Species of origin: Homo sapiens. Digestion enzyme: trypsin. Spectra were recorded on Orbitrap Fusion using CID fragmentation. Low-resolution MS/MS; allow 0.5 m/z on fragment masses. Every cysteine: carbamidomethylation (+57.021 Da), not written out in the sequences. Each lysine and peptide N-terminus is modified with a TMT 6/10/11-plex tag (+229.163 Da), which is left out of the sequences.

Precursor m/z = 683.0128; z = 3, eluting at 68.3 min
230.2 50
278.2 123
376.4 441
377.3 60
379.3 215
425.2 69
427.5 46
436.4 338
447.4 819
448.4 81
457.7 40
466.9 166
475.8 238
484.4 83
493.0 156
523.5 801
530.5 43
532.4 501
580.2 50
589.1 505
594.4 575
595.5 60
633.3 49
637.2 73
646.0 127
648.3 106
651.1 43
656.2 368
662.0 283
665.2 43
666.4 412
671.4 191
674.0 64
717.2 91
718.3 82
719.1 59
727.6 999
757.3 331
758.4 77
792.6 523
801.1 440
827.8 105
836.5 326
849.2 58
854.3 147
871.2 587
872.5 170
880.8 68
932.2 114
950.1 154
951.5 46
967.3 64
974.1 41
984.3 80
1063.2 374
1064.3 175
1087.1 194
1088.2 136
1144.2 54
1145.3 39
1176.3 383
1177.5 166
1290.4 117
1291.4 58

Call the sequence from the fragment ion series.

The neutral mass calculated from the precursor m/z 683.0128 and charge 3+ is 2046.017 Da.

For the y series, read from the C-terminus and start from water plus a proton (19.018):
y1 376.4: +357.4 = K(+229.16)
y2 447.4: +71.0 = A
y3 594.4: +147.0 = a mass that would fit F, or M(+15.99)
y4 757.3: +162.9 = Y
y5 871.2: +113.9 = N
y6 984.3: +113.1 = L/I
Delta (MH+ - last y): 1062.7 = a gap that this step does not resolve

b series, read from the N-terminus, beginning at a proton (1.007):
b(n) 633.3: +632.3 = a gap that this step does not resolve
b(n) 849.2: +215.9 = a gap that fits D + T, or E + S (order open)
b(n) 950.1: +100.9 = T
b(n) 1063.2: +113.1 = L/I
b(n) 1176.3: +113.1 = L/I
b(n) 1290.4: +114.1 = N

Together the steps give [gap 632.3][gap 215.9]TLLNY[gap 147.0]AK, with each open stretch written as its mass. I and L are not distinguished.

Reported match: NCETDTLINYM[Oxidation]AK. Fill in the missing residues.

The gap of 632.3 is [TMT6plex]-NC[Carbamidomethyl]E, calculated 632.279.
The gap of 215.9 is TD, calculated 216.075.
The gap of 147.0 is M[Oxidation], calculated 147.035.
Total: 2046.017 Da calculated, 2046.017 Da from the precursor.

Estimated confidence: confident, 99%
Fragment ions: y1 (376.4), y1 M+1 (377.3), y4^2+ (379.3), y5^2+ (436.4), y2 (447.4), y2 M+1 (448.4), b6-H2O^2+ (466.9), b6^2+ (475.8), y6^2+ (493.0), b7-H2O^2+ (523.5), b7^2+ (532.4), b8^2+ (589.1), y3 (594.4), y3 M+1 (595.5), b3 (633.3), b9^2+ (646.0), y9-H2O^2+ (648.3), b4-NH3 (717.2), b10^2+ (727.6), y4 (757.3), y4 M+1 (758.4), b11^2+ (801.1), b12^2+ (836.5), b5 (849.2), y5-NH3 (854.3), y5 (871.2), b6-H2O (932.2), b6 (950.1), y6-NH3 (967.3), y6 (984.3), b7 (1063.2), b7 M+1 (1064.3), b8 (1176.3), b9 (1290.4), b9 M+1 (1291.4)